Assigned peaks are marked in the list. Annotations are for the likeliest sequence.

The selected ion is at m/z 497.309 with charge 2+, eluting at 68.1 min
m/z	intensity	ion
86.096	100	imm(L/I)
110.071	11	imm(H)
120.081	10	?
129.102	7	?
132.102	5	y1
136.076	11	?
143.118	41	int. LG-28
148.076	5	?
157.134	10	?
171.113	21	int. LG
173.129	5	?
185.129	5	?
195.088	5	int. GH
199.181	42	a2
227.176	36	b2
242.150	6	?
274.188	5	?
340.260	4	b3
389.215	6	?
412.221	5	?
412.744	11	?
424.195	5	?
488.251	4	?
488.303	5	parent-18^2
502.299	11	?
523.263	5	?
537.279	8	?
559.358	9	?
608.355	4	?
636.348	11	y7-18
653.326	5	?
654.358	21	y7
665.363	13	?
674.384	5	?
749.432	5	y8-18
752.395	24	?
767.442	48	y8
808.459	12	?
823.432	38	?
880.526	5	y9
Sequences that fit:
* ILLGTAGHVL | 80%
* LLLGPDPRI | 5%
Measured neutral mass: 992.603 Da

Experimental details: Taxonomy: Homo sapiens. Recorded for this sample: run type: fraction series; strain: SK-N-MC expressing HLA-A*02:01; material: cells; health: Ewing sarcoma; treatment: interferon gamma; dose: 100 IU/mL; time: 24 h; extract: HLA class I peptides (bb7.2 immunoprecipitation); fraction: 4. Digestion: none; peptides measured without protease treatment. The peptide ions were fragmented by HCD; the mass spectrometer was Orbitrap Fusion.